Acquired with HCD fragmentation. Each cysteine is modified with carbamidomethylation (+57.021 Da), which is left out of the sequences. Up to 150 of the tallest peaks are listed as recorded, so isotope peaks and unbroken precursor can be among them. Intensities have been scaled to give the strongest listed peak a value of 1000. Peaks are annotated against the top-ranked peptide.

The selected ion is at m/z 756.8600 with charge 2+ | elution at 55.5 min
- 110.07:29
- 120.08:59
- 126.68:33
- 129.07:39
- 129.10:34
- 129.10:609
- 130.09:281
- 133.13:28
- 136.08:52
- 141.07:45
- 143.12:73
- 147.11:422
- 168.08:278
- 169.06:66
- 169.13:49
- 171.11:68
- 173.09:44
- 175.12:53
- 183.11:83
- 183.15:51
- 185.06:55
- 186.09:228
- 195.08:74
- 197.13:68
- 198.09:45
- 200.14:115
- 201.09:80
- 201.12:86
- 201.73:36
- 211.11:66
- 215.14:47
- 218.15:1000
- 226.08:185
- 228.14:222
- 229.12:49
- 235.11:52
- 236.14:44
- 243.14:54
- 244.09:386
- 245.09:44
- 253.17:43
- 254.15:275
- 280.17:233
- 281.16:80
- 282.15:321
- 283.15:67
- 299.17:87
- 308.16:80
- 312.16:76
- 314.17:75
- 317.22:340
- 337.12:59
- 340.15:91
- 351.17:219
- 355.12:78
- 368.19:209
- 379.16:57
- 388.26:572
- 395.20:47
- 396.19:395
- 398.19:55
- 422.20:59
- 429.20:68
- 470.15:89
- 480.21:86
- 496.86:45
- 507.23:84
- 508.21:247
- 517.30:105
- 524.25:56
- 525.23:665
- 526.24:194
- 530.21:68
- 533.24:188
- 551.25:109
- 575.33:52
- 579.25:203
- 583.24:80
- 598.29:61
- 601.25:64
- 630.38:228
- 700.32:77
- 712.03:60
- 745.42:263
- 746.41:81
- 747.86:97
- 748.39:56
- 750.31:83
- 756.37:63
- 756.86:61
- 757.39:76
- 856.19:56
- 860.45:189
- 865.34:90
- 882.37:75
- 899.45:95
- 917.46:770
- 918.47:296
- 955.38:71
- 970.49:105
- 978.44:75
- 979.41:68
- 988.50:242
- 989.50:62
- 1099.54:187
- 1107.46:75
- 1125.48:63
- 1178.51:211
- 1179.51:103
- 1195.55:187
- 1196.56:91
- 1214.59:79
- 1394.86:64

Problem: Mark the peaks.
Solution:
  129.07 int AG
  129.10 y1-18
  130.09 y1-17
  141.07 a2
  143.12 int GL-28
  147.11 y1
  169.06 b2
  171.11 int GL
  173.09 int EA-28
  200.14 y2-18
  201.09 int EA
  201.12 y2-17
  215.14 int LE-28
  218.15 y2
  226.08 int NE-18
  228.14 int LN
  229.12 int DL
  243.14 int LE
  244.09 int NE
  254.15 a3
  282.15 b3
  283.15 b3+i
  314.17 int LEA
  317.22 y3
  368.19 a4
  379.16 b4-17
  388.26 y4
  396.19 b4
  422.20 y8-17^2
  429.20 int DLEA
  507.23 b5-18
  508.21 b5-17
  517.30 y5
  525.23 b5
  526.24 b5+i
  579.25 b6-17
  630.38 y6
  745.42 y7
  747.86 precursor-18^2
  750.31 b8-18
  756.86 precursor^2
  860.45 y8
  865.34 b9-18
  899.45 y9-18
  917.46 y9
  970.49 y10-18
  979.41 b10-17
  988.50 y10
  989.50 y10+i
  1099.54 y11-18
  1107.46 b11-18
  1125.48 b11
  1178.51 b12-18
  1179.51 b12-18+i

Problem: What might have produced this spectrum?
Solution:
  (-17.03)-QGLNEAGDDLEAVAK - probable, 90%